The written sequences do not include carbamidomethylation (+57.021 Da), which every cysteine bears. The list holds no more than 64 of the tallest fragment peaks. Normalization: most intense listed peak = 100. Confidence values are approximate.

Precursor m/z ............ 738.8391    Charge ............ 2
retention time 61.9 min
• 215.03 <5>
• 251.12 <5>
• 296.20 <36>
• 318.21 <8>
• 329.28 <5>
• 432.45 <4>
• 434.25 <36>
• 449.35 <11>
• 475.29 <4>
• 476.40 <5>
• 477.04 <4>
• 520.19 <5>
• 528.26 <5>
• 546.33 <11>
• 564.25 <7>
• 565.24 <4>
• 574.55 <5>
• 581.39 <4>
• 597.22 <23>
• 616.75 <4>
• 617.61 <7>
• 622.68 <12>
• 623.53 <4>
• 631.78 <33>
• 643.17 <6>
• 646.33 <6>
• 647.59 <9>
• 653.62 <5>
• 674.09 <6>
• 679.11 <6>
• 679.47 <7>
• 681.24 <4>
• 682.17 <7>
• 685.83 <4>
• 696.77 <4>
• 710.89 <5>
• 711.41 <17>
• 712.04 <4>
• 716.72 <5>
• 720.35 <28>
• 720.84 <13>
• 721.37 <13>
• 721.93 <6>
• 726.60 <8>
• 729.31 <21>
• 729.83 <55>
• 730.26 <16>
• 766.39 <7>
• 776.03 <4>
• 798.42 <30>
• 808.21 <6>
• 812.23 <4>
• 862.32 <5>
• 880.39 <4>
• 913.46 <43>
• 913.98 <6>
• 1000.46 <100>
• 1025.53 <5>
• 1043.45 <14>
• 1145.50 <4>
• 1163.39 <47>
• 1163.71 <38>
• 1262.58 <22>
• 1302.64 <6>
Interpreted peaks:
215.03 → b2
296.20 → b3-H2O
434.25 → y3
449.35 → a4
546.33 → b5-H2O
564.25 → b5
597.22 → y4
631.78 → y10++
679.47 → b6
711.41 → y5
729.83 → precursor-H2O++
766.39 → b7
798.42 → y6
880.39 → b8
913.46 → y7
1000.46 → y8
1025.53 → b9-H2O
1043.45 → b9
1145.50 → y9-H2O
1163.39 → y9
1262.58 → y10
1302.64 → b11
Assignment: ITVYSDSNYCVR 0.99
Molecular formula: C63H97N17O22S; Monoisotopic mass: 1475.6715 Da; Precursor mass error: -5.3 ppm; Explained intensity: 62%; Bond coverage: 9 of 11; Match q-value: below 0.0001; Measured neutral mass: 1475.664 Da; Order not fixed by the main ion series: I1-T2, C10-V11

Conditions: Species of origin: Prymnesium parvum. Conditions of this sample: strain: 12B1; material: lyophilized cell pellet; extract: tryptic peptides (urea/SDS lysate). Proteins were proteolysed with trypsin. The measurements used Orbitrap Fusion as the mass spectrometer and CID for fragmentation. MS2 resolution: low (0.5 m/z tolerance).